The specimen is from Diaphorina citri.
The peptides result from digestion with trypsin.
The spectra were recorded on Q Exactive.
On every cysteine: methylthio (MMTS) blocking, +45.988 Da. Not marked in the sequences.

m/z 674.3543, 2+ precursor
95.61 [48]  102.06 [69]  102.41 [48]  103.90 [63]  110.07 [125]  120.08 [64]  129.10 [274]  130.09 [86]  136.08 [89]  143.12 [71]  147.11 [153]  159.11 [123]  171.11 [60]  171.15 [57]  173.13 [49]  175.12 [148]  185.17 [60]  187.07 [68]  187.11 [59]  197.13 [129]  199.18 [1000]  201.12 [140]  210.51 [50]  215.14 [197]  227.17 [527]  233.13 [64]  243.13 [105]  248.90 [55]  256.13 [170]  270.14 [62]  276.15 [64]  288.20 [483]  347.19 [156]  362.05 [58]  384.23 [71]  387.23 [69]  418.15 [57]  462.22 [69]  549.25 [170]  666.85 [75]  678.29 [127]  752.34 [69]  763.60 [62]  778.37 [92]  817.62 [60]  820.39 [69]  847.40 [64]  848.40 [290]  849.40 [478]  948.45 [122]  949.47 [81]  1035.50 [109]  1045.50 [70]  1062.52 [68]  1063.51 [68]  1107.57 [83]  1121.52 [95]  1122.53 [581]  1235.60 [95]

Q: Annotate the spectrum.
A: 147.11 -> y1, 276.15 -> y2, 347.19 -> y3, 462.22 -> y4, 549.25 -> y5, 678.29 -> y6, 848.40 -> y8, 1121.52 -> y11, 227.17 -> b2, 129.10 -> y1-H2O, 130.09 -> y1-NH3, 199.18 -> a2, 102.06 -> imm E

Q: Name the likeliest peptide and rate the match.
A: ILSSVGIESDAEK (secure)

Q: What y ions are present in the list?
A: y1, y2, y3, y4, y5, y6, y8 and y11.